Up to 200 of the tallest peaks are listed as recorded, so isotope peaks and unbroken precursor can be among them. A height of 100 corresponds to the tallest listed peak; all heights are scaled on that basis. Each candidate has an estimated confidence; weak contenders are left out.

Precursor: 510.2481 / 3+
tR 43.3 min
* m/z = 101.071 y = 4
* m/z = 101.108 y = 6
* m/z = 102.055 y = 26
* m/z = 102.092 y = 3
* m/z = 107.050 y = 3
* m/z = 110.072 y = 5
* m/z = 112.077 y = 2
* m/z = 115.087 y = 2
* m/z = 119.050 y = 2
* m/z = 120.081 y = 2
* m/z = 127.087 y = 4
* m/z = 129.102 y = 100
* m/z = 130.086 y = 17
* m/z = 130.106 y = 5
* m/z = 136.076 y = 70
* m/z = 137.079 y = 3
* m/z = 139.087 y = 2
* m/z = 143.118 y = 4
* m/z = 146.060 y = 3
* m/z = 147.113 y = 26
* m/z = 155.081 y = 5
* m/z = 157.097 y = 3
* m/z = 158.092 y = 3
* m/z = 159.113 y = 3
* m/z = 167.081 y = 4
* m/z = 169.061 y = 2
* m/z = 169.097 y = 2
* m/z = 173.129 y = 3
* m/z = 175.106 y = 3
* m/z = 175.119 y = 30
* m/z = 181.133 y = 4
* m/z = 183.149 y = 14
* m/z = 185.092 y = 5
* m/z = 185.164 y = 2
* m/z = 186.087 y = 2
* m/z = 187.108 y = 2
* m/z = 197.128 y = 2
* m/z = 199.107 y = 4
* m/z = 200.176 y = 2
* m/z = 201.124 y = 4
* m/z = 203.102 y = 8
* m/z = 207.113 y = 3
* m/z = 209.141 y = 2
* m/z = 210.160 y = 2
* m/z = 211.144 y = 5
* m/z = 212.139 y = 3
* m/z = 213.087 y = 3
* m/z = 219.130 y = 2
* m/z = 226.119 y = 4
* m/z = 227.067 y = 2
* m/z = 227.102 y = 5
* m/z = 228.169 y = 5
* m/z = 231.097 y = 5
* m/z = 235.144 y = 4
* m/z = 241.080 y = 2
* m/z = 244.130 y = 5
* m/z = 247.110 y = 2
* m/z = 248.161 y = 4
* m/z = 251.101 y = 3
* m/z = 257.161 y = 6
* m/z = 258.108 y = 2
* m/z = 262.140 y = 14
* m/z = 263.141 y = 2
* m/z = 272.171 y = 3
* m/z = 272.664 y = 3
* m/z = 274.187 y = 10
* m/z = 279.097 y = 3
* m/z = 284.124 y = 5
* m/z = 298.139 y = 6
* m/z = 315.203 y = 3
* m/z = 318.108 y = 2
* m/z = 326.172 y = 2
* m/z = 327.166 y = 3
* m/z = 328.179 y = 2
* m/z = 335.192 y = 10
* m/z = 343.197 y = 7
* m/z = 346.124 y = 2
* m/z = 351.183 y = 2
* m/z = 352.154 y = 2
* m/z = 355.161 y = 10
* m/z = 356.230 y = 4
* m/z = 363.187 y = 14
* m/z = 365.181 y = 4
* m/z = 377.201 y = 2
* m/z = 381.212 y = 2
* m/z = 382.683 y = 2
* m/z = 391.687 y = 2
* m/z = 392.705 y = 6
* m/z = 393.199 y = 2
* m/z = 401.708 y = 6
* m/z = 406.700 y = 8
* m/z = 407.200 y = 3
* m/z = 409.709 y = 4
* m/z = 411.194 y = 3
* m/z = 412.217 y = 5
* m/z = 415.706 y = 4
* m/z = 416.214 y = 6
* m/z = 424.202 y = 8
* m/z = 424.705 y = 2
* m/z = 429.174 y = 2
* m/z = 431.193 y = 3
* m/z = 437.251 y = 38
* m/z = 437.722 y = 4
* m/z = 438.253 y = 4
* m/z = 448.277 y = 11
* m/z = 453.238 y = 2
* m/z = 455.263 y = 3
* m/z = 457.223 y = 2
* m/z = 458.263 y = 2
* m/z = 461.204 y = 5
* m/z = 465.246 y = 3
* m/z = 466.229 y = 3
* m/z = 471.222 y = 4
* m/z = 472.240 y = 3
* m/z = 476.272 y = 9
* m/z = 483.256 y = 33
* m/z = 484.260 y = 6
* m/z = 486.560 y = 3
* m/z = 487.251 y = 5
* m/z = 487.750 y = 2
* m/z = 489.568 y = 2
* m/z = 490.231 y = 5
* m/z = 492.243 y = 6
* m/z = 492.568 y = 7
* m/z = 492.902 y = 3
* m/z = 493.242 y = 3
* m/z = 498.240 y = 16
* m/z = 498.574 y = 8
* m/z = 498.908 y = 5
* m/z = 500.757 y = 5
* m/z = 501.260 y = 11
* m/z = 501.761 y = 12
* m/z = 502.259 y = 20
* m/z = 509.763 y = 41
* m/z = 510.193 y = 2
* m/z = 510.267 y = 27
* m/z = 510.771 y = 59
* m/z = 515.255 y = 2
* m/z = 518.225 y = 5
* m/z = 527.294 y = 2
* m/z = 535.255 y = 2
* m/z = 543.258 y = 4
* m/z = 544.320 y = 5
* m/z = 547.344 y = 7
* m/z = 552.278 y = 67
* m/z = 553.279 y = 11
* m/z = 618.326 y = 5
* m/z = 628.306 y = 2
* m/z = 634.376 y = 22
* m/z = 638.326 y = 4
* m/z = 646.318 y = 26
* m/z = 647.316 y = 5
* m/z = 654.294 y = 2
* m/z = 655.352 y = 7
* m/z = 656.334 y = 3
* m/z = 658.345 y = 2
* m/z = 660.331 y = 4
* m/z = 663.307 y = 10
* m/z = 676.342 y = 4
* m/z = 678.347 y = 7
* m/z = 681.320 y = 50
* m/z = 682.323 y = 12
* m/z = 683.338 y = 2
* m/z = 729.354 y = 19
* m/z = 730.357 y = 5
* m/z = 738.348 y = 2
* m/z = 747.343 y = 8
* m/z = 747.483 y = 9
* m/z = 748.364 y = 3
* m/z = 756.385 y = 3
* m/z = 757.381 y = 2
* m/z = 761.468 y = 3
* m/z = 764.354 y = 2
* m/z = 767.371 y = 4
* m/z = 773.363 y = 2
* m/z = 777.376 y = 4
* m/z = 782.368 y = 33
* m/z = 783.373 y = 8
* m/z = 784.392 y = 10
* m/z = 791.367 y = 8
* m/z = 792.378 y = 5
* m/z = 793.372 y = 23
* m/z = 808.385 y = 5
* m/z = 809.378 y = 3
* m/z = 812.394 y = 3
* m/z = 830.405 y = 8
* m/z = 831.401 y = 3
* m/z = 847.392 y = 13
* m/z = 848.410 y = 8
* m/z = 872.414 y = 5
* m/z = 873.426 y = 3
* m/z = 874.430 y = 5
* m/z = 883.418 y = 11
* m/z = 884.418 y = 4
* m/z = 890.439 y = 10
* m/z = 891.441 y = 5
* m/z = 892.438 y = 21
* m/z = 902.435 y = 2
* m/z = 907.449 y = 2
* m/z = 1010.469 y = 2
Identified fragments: Y immonium at 136.076, y4 at 552.278, y5 at 681.320, y3 at 437.251, b5 at 483.256, y6 at 782.368, y1 at 175.119, E immonium at 102.055, b6 at 646.318, b7-H2O at 729.354, y5 isotope at 682.323, y7 at 883.418, y4 isotope at 553.279, y2 at 274.187, internal-GPEA at 355.161, y5-H2O at 663.307, b8-H2O at 830.405, b8 at 848.410, y6 isotope at 783.373, b5 isotope at 484.260, internal-PEA at 298.139, y2-NH3 at 257.161, a1 at 101.108, b6 isotope at 647.316, internal-GPE at 284.124, b4 at 412.217, internal-PEAY at 461.204, a6 at 618.326, b7-H2O isotope at 730.357, b8-H2O++ at 415.706, y3 isotope at 438.253, b7-H2O++ at 365.181, y7 isotope at 884.418, b5-H2O at 465.246, Y immonium isotope at 137.079, y1-NH3 at 158.092, a5 at 455.263, b5-NH3 at 466.229, b8-H2O isotope at 831.401, internal-TED at 346.124, y4-NH3 at 535.255, b6-H2O at 628.306, b2-NH3 at 169.097, y3++ at 219.130, y6-H2O at 764.354, y6-H2O++ at 382.683, y6++ at 391.687
Best hit: KGPEAYTTEDYVR
Certainty: confident
Mods: none
Calculated monoisotopic mass: 1527.7205 Da
Intensity explained: 38%
From protein: Sec-independent protein translocase protein TATB, chloroplastic (AXG93_3472s1130, A0A176WMV6)
Location: 216-228
Neutral mass: 1527.722 Da
Probable co-eluting peptide: KVQGNQELSVISTK (3+, m/z 510.95): y1 at 147.113, b2 at 228.169, y2 at 248.161, y3 at 335.192, b3 at 356.230, y4 at 448.277, b5 at 527.294, y5 at 547.344, y6 at 634.376, b6 at 655.352, b7 at 784.392

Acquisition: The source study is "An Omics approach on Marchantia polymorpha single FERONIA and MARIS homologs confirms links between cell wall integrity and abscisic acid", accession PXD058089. Source species: Marchantia polymorpha. The sample: run type: fraction series; material: thallus with rhizoids; pooled conditions: Tak-1, Tak-2, Mpfer-1, Mpmri-1; extract: strong cation exchange fractionation; fraction: SCX fraction 8. Cleaved with trypsin. Spectra were recorded on Q Exactive Plus using HCD fragmentation.